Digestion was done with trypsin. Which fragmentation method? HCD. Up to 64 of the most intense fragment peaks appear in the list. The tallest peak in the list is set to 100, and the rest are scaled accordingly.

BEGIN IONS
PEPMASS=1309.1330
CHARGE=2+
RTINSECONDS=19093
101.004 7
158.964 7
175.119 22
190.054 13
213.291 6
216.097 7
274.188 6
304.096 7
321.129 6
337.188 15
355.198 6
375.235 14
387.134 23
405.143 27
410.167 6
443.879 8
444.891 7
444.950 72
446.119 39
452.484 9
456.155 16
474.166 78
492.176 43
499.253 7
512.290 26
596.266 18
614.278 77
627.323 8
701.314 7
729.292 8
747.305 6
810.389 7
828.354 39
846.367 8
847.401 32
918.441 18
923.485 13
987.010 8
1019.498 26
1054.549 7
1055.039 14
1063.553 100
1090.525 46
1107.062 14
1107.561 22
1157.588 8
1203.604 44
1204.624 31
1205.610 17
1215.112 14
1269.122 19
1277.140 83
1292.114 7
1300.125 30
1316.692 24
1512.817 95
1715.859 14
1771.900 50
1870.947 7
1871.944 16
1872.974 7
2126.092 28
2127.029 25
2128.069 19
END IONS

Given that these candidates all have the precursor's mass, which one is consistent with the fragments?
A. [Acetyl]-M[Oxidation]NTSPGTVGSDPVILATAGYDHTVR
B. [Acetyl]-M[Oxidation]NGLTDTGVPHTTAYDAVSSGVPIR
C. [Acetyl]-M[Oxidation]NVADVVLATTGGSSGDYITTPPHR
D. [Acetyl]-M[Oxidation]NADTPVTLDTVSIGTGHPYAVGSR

It is A, [Acetyl]-M[Oxidation]NTSPGTVGSDPVILATAGYDHTVR.

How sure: confident
Fragment matches:
m/z 175.119: y1
m/z 190.054: b1
m/z 216.097: int(NT)
m/z 274.188: y2
m/z 304.096: b2
m/z 355.198: int(PGTV)
m/z 375.235: y3
m/z 387.134: b3-H2O
m/z 405.143: b3
m/z 474.166: b4-H2O
m/z 492.176: b4
m/z 499.253: int(PGTVGS)
m/z 512.290: y4
m/z 627.323: y5
m/z 729.292: b7-H2O
m/z 747.305: b7
m/z 828.354: b8-H2O
m/z 846.367: b8
m/z 847.401: y7
m/z 918.441: y8
m/z 1019.498: y9
m/z 1054.549: y21-H2O++
m/z 1055.039: y21-NH3++
m/z 1063.553: y21++
m/z 1090.525: y10
m/z 1107.062: y22++
m/z 1107.561: y22++ isotope
m/z 1157.588: y23++
m/z 1203.604: y11
m/z 1205.610: y24-H2O++
m/z 1277.140: parent-CH4SO++
m/z 1300.125: parent-H2O++
m/z 1316.692: y12
m/z 1512.817: y14
m/z 1771.900: y17
m/z 1870.947: y18
m/z 2126.092: y21